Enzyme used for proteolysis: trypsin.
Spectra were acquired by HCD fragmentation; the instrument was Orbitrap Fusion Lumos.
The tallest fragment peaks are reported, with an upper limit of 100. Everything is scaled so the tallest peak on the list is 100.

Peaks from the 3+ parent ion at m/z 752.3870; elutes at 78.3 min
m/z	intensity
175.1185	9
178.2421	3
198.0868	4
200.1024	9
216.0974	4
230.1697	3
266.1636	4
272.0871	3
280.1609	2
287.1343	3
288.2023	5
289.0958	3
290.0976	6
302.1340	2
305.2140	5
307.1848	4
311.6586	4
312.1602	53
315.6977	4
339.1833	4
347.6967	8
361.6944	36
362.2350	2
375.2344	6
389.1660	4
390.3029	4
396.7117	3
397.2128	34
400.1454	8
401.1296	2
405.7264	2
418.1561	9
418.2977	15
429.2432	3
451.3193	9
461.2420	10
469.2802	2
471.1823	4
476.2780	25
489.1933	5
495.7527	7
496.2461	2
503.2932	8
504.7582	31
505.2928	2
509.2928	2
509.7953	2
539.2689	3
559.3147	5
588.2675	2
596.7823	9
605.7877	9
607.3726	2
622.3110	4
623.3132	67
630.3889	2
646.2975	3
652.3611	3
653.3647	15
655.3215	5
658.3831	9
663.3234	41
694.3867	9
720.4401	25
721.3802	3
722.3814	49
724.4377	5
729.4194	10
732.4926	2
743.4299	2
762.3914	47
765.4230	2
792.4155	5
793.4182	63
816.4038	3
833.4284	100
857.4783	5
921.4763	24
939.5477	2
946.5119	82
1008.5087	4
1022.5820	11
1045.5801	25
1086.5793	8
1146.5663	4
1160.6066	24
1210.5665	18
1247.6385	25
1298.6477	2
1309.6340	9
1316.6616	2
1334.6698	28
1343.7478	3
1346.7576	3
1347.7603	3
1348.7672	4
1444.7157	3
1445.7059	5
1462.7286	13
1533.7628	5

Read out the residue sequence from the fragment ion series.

Precursor m/z 752.3870, charge 3+, neutral mass 2254.139 Da.

Reading the y ions from the C-terminus, with water plus a proton (19.018) as the start:
y1 175.1185: +156.1007 = R
y2 288.2023: +113.0838 = L/I
y3 375.2344: +87.0321 = S
y4 503.2932: +128.0588 = Q
y5 663.3234: +160.0302 = C(+57.02)
y6 762.3914: +99.0680 = V
y7 833.4284: +71.0370 = A
y8 946.5119: +113.0835 = L/I
y9 1045.5801: +99.0682 = V
y10 1160.6066: +115.0265 = D
y11 1247.6385: +87.0319 = S
y12 1334.6698: +87.0313 = S
y13 1462.7286: +128.0588 = Q
y14 1533.7628: +71.0342 = A
Step from the final y ion to the whole peptide (MH+): 721.38 = unidentified residues

b ions read from the N-terminal end; the starting point is a proton (1.007):
b1 362.2350: +361.2277 = G with the terminal +304.21
b2 476.2780: +114.0430 = N
b3 623.3132: +147.0352 = M(+15.99)
b4 722.3814: +99.0682 = V
b5 793.4182: +71.0368 = A
b6 921.4763: +128.0581 = Q
b7 1008.5087: +87.0324 = S
b9 1210.5665: +202.0578 = a gap, perhaps A + M, or D + S
b10 1309.6340: +99.0675 = V

The assignment is [TMTpro]-GNM[Oxidation]VAQSSDVIAVC[Carbamidomethyl]QSLR, and calculation gives its mass as 2254.137 Da. These steps cannot tell L from I.

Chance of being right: 0.99
Peaks accounted for: 175.1185 (y1) | 198.0868 (internal QS-H2O) | 200.1024 (internal AQ) | 216.0974 (internal QS) | 272.0871 (internal SSD-H2O) | 287.1343 (internal AQS) | 288.2023 (y2) | 289.0958 (internal C[Carbamidomethyl]Q) | 290.0976 (internal SSD) | 302.1340 (internal SDV) | 305.2140 (cleaved tag) | 362.2350 (b1) | 375.2344 (y3) | 389.1660 (internal SSDV) | 418.1561 (internal QSSD) | 476.2780 (b2) | 503.2932 (y4) | 559.3147 (b3-CH4SO) | 623.3132 (b3) | 646.2975 (y5-NH3) | 658.3831 (b4-CH4SO) | 663.3234 (y5) | 694.3867 (a4) | 722.3814 (b4) | 729.4194 (b5-CH4SO) | 762.3914 (y6) | 765.4230 (a5) | 793.4182 (b5) | 816.4038 (y7-NH3) | 833.4284 (y7) | 857.4783 (b6-CH4SO) | 921.4763 (b6) | 946.5119 (y8) | 1008.5087 (b7) | 1045.5801 (y9) | 1146.5663 (b9-CH4SO) | 1160.6066 (y10) | 1210.5665 (b9) | 1247.6385 (y11) | 1309.6340 (b10) | 1316.6616 (y12-H2O) | 1334.6698 (y12) | 1444.7157 (y13-H2O) | 1445.7059 (y13-NH3) | 1462.7286 (y13) | 1533.7628 (y14)